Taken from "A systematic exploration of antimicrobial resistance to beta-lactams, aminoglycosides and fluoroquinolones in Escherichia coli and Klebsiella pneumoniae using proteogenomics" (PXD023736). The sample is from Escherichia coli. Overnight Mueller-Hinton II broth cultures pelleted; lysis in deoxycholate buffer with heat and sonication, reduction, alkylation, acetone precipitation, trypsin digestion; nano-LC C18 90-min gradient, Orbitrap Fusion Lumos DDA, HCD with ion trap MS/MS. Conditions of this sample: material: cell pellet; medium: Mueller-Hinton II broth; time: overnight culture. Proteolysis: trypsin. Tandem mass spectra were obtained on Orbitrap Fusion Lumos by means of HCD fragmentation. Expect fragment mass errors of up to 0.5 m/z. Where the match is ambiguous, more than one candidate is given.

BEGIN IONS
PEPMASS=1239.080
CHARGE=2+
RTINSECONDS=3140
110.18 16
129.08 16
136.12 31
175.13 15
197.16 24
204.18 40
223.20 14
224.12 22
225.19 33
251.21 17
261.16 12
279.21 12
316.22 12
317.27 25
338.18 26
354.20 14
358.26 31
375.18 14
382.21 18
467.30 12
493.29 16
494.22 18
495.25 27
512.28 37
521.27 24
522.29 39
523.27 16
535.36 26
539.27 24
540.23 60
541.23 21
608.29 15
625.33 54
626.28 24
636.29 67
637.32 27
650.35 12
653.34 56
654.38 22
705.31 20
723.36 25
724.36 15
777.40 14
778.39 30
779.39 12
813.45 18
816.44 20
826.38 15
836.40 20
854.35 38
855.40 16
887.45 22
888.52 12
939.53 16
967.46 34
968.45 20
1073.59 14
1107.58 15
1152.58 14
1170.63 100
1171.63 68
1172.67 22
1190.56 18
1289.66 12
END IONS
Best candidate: WESHIYAGYTVPPYYDSMIGK
Reliability: almost certain
PTMs: none
Formula: C117H161N25O33S
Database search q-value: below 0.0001
Protein: Biotin carboxylase (accC, Q8X9B6)
Position in protein: 367-387
Protein's organism: Escherichia coli
Stretches of unproven order: W1-E2, S3-H4, G8-Y9, T10-V11, P13-Y14, S17-M18, G20-K21
Identified fragments:
* 1170.63 = y10
* 1171.63 = y10 isotope
* 540.23 = b4
* 653.34 = b5
* 625.33 = a5
* 204.18 = y2
* 522.29 = b4-H2O
* 512.28 = a4
* 136.12 = immonium Y
* 535.36 = y5
* 317.27 = y3
* 887.45 = b7
* 654.38 = b5 isotope
* 541.23 = b4 isotope
* 816.44 = b6
* 1190.56 = b10-H2O
* 813.45 = y7
* 523.27 = b4-H2O isotope
* 129.08 = y1-H2O
* 110.18 = immonium H
* 1107.58 = b9
* 1152.58 = y10-H2O
* 1073.59 = y9
* 375.18 = a3
* 650.35 = y6
* 1289.66 = b11-H2O
* 888.52 = b7 isotope
* 316.22 = b2